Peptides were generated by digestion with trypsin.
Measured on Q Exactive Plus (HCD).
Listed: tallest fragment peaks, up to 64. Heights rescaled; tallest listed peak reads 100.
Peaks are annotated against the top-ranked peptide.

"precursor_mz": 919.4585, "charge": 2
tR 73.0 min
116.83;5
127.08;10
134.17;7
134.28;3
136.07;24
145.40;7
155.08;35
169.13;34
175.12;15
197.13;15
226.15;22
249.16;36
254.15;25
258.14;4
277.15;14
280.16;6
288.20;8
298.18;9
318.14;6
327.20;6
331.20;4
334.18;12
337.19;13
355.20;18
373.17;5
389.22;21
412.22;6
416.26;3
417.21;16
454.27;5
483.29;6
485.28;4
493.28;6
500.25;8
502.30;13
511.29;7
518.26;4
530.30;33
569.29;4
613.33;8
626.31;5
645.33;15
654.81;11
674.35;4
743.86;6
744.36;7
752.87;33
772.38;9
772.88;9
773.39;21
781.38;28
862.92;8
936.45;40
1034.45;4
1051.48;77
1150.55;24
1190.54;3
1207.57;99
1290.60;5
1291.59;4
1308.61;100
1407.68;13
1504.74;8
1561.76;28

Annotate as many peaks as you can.
136.07  imm Y
175.12  y1+
197.13  int(PV)
249.16  a2+
254.15  int(GPV)
258.14  int(VTG)
277.15  b2+
280.16  int(PVT-H2O)
288.20  y2+
298.18  int(PVT)
318.14  int(YGP)
334.18  b3+
355.20  int(GPVT)
373.17  int(TGVD)
416.26  y3+
417.21  int(YGPV)
454.27  int(PVTGV)
569.29  int(PVTGVD)
613.33  b6-H2O+
645.33  y5+
654.81  y11++
743.86  y13-H2O++
744.36  y13-NH3++
752.87  y13++
772.38  y14-H2O++
772.88  y14-NH3++
773.39  y6+
781.38  y14++
862.92  y15++
936.45  y7+
1034.45  y8-NH3+
1051.48  y8+
1150.55  y9+
1190.54  y10-NH3+
1207.57  y10+
1290.60  b12-H2O+
1291.59  b12-NH3+
1308.61  b12+
1407.68  y12+
1504.74  y13+
1561.76  y14+

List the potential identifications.
IYGPVTGVDYQDNQLR, confident, 99%

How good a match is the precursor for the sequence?
A theoretical m/z of 919.4576 puts the error at +1.0 ppm.

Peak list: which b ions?
b2, b3 and b12.

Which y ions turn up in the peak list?
y1, y2, y3, y5, y6, y7, y8, y9, y10, y11, y12, y13, y14 and y15.